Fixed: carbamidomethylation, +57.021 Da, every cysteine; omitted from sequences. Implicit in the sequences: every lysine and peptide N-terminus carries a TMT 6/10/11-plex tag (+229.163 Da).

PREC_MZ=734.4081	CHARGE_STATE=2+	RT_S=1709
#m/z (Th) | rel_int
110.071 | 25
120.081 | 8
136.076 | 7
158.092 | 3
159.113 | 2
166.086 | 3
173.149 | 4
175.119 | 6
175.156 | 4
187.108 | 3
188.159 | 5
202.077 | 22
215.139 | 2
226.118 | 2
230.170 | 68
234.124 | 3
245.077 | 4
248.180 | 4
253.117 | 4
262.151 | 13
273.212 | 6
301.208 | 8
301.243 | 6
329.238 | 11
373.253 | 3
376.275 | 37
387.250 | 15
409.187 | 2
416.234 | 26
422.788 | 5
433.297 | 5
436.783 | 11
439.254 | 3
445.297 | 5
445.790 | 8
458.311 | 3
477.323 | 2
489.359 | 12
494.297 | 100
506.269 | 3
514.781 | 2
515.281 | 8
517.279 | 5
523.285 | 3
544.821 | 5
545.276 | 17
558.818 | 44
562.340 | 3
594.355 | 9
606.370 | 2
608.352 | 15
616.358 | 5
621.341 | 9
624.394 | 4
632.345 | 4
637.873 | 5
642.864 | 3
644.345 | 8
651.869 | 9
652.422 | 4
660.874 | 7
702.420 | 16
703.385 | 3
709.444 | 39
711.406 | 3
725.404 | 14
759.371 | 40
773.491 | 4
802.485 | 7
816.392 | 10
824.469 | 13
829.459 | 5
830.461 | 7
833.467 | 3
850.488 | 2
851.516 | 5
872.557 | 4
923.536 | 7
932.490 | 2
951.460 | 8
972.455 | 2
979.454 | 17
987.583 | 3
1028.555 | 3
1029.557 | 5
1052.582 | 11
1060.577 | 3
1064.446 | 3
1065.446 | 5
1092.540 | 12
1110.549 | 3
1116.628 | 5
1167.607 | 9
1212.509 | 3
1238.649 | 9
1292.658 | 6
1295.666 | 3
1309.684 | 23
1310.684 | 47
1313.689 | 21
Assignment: ADEVDGYLK (99%)
Calculated monoisotopic mass: 1466.8023 Da
Precursor mass error: -0.4 ppm
Matched intensity: 37%
Bonds covered: 8 of 8
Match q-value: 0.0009
Peptide ends: one end was not made by the enzyme
Order not shown by the fragments: none
Annotated peaks:
230.17 → whole tag
759.37 → b5
709.44 → y4
376.28 → y1
416.23 → b2
545.28 → b3
979.45 → b7
725.40 → parent-H2O(2+)
824.47 → y5
489.36 → y2
1092.54 → b8
1052.58 → y7
816.39 → b6
1167.61 → y8
301.21 → b1
644.35 → b4
951.46 → a7
136.08 → imm(Y)
923.54 → y6
273.21 → a1
517.28 → a3
652.42 → y3

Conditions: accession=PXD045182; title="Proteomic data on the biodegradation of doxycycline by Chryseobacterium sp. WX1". Organism: Chryseobacterium sp. P567. Experimental condition: strain: WX1; material: cells; time: 24 h; medium: doxycycline degradation medium. Proteins were subjected to digestion with trypsin. Instrument and fragmentation method: Orbitrap Exploris 480, HCD.